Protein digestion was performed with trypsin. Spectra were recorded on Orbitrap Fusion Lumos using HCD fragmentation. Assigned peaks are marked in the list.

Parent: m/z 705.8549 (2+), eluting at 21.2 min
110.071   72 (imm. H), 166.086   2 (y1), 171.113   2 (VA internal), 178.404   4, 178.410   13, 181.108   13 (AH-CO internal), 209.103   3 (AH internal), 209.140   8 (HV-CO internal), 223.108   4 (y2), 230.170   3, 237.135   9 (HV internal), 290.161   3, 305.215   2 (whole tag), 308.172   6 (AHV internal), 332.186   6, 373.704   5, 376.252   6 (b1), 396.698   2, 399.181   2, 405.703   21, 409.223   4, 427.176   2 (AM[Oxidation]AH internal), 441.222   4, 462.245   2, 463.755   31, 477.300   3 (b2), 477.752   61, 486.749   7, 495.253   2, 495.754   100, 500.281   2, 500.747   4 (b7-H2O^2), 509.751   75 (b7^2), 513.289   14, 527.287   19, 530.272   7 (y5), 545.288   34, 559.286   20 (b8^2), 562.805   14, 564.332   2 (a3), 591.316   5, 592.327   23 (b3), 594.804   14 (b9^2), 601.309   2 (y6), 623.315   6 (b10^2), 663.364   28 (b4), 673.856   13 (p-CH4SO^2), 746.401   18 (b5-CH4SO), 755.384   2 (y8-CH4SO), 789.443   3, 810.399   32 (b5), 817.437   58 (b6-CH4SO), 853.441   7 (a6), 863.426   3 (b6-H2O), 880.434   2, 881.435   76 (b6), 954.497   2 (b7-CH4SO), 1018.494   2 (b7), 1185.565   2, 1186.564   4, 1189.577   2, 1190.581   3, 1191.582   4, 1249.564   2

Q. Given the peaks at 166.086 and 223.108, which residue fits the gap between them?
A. They sit 57.022 apart, and that matches glycine (G) (residue mass 57.021).

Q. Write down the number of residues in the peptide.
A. Residue count: 11.

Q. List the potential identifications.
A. [TMTpro]-ATDAM[Oxidation]AHVAGF
Confidence: almost certain
Alternative assignments: none found